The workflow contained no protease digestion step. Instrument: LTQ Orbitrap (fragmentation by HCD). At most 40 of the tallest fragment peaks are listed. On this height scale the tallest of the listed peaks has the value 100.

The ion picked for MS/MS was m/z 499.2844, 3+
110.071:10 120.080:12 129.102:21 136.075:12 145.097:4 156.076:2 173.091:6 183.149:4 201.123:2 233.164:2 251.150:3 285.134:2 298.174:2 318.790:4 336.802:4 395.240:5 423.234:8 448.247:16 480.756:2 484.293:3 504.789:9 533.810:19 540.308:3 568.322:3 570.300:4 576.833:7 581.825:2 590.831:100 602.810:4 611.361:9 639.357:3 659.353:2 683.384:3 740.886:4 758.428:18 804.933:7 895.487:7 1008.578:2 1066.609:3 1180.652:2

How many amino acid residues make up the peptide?
The peptide is 14 residues long.

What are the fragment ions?
b2 = 173.091, b4 = 423.234, b5 = 570.300, b6 = 683.384, b10 = 1066.609, b10++ = 533.810, b11 = 1180.652, b11++ = 590.831, b12++ = 639.357, y2-H2O = 201.123, y3-H2O = 298.174, b11-H2O++ = 581.825, a2 = 145.097, a4 = 395.240, LH internal = 251.150, HF internal = 285.134, H immonium = 110.071, F immonium = 120.080

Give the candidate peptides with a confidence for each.
TALHFLGRVANPLS
Estimated confidence: almost certain, 99%